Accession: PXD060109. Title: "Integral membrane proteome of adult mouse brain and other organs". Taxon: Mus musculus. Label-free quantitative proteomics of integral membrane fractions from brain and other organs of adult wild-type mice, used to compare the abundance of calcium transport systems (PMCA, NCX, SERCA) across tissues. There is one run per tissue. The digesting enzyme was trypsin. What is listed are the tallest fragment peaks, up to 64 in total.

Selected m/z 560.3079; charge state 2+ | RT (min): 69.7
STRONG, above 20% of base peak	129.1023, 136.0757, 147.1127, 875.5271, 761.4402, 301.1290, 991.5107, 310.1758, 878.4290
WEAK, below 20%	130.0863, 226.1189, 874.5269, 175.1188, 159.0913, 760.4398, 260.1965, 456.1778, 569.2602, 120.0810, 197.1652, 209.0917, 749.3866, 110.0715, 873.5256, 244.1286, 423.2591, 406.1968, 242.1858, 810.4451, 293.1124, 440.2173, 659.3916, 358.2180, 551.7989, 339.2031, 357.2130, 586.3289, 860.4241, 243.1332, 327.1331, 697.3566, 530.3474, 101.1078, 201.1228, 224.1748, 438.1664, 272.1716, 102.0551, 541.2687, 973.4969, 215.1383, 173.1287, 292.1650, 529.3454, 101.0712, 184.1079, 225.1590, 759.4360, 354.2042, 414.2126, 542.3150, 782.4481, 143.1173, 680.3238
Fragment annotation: y1 at 147.11; y2 at 310.18; y3 at 423.26; y4 at 586.33; y5 at 749.39; y6 at 878.43; y7 at 991.51; b2 at 242.19; b5 at 697.36; b6 at 810.45; b7 at 973.50; y1-H2O at 129.10; y1-NH3 at 130.09; y2-H2O at 292.17; y6-H2O at 860.42; b2-H2O at 224.17; b2-NH3 at 225.16; b3-NH3 at 354.20; b5-NH3 at 680.32; a1 at 101.11; a6 at 782.45; p-NH3²⁺ at 551.80; internal LEY at 406.20; internal EYY-H2O at 438.17; internal YYL at 440.22; internal EYY at 456.18; internal LEYY at 569.26; E immonium at 102.06; Y immonium at 136.08
Possible peptides:
1. KLEYYLYK | 99%
Theoretical neutral mass: 1118.6012 Da | Share of listed intensity explained: 56% | Cleavages seen: 7 of 7 | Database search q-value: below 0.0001 | Protein: Transmembrane protein 135 (Tmem135, Q9CYV5) | Measured neutral mass: 1118.601 Da | Residues whose order the peaks leave open: none